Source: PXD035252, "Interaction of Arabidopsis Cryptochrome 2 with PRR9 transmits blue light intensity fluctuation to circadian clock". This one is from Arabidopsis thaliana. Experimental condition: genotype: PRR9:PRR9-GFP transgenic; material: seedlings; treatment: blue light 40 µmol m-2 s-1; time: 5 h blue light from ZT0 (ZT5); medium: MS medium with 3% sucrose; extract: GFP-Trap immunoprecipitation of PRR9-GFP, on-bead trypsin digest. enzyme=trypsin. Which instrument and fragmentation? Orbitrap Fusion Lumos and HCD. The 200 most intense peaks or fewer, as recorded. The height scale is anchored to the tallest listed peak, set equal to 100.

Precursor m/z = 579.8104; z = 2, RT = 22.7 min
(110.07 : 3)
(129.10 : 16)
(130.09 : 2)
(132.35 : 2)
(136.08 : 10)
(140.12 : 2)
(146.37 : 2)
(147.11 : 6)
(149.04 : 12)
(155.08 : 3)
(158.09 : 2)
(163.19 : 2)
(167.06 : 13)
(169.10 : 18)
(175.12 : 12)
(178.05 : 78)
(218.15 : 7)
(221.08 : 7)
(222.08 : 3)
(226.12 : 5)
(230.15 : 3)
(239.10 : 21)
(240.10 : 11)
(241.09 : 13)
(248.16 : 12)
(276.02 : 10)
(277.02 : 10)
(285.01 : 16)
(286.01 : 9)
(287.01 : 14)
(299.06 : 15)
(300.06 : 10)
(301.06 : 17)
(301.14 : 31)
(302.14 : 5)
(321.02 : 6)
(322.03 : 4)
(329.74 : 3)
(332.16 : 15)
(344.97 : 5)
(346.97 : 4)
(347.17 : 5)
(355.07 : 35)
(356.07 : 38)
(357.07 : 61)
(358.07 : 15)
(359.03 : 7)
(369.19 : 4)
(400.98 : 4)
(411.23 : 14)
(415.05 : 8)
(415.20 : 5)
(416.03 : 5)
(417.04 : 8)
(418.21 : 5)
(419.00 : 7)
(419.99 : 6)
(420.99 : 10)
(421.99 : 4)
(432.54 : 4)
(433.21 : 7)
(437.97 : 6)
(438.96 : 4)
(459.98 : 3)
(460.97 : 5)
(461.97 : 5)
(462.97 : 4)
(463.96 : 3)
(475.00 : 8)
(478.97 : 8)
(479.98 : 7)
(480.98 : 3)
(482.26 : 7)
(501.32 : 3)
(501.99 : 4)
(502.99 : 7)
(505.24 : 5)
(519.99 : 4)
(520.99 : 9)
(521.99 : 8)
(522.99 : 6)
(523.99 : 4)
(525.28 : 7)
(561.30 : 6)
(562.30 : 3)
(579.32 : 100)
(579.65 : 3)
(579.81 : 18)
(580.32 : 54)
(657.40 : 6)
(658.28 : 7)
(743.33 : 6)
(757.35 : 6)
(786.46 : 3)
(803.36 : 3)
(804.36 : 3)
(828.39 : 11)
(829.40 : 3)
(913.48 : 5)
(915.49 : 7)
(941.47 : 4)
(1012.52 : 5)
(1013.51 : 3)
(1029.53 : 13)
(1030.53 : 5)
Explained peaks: 147.11 y1, 218.15 y2, 415.20 b3, 658.28 b5, 757.35 b6, 828.39 b7, 941.47 b8, 1012.52 b9, 129.10 y1-H2O, 130.09 y1-NH3, 913.48 a8, 579.81 precursor++, 829.40 b7 isotope, 1013.51 b9 isotope
Best hit: REEDQVALAK
Assignment confidence: very likely
PTMs: none
Calculated mass: 1157.6041 Da
Precursor mass error: +1.9 ppm
Explained intensity: 9%
Bond coverage: 6 of 9
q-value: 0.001
Measured neutral mass: 1157.606 Da